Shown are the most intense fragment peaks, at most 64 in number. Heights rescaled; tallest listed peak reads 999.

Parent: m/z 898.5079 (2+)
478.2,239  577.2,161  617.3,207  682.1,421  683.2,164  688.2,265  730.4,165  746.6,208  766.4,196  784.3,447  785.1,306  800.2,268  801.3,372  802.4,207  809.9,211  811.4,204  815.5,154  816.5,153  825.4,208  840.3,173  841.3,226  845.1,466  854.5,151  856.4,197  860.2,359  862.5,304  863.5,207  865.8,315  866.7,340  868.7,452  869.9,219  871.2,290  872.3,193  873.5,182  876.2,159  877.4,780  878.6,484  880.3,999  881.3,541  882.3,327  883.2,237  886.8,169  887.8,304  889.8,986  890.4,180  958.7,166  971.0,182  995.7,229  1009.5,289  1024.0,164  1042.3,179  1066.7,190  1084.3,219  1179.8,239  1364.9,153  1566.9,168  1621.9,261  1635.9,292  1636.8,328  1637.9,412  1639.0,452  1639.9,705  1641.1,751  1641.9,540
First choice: (+304.21)-EK(+304.21)EALGQQER (firm, 99%)
Mass error: -4.0 ppm; Order taken from the database: G6-Q7, Q8-E9
Marked peaks:
889.8,precursor-H2O(2+)
682.1,y9(2+)
801.3,y7
866.7,b2
1621.9,b9
1179.8,b5
995.7,b3
617.3,y5
802.4,y7 iso1
1066.7,b4
730.4,y6
1364.9,b7

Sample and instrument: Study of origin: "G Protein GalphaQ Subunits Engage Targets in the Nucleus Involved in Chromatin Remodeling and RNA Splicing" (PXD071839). The material is from Homo sapiens. Recorded for this sample: strain: HEK293A; material: cells; extract: streptavidin pulldown of biotinylated proteins; multiplexed conditions: Galphaq(Q209L)-TurboID, Galphaq(wild type)-TurboID, TurboID-CaaX control. Proteolysis: trypsin. Precursors were fragmented using CID; instrument: Orbitrap Fusion. The fragment scans are low resolution (about ±0.5 m/z).